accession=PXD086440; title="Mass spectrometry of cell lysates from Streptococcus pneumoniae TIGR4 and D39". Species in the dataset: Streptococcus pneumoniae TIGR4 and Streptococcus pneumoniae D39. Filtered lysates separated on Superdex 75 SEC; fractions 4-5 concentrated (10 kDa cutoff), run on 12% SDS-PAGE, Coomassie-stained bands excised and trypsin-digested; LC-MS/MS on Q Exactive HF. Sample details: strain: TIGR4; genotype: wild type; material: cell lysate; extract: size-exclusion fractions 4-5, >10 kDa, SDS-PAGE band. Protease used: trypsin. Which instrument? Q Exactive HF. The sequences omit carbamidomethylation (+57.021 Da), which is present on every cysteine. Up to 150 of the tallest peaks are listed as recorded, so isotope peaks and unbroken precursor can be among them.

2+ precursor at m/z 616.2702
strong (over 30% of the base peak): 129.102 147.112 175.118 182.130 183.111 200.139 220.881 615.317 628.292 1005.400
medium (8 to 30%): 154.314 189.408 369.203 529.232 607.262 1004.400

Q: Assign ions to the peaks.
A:
175.118 → y1+
200.139 → a2+
369.203 → y3+
529.232 → y4+
607.262 → precursor-H2O++
628.292 → y5+
1004.400 → y8+
1005.400 → y8+ M+1

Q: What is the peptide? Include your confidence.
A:
* QVTCDVCHGR - 99%

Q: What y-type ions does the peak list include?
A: y1, y3, y4, y5 and y8.